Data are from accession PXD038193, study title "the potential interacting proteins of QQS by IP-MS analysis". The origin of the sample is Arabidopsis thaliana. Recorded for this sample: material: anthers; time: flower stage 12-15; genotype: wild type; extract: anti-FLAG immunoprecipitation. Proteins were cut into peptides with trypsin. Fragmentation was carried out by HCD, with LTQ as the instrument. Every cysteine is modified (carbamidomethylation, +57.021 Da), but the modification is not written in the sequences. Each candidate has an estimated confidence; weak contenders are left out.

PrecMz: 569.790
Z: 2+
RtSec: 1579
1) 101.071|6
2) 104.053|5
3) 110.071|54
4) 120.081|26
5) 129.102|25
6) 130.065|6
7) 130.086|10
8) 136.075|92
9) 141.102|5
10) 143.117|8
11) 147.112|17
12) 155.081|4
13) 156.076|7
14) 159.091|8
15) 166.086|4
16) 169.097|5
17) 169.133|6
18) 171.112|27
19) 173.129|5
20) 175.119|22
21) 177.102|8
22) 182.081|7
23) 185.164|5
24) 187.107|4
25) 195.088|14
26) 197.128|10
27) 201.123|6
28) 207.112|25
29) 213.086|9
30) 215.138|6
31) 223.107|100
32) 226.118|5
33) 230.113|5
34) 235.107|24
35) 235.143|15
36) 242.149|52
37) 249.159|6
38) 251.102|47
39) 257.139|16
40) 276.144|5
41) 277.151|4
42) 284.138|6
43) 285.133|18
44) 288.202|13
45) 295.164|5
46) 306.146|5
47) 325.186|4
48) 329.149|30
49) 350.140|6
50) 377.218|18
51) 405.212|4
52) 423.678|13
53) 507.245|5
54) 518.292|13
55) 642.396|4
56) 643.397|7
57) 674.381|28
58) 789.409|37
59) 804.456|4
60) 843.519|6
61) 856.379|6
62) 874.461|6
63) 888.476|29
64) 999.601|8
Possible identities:
1. SYVDGVTELR (prob. 99%)
Elemental formula: C49H79N13O18
Monoisotopic mass: 1137.5666 Da
Explained intensity: 38%
Fragment matches:
ion	m/z
a2	223.107
Y immonium	136.075
b2	251.102
y7	789.409
y8	888.476
y6	674.381
y1	175.119
y2	288.202
y4	518.292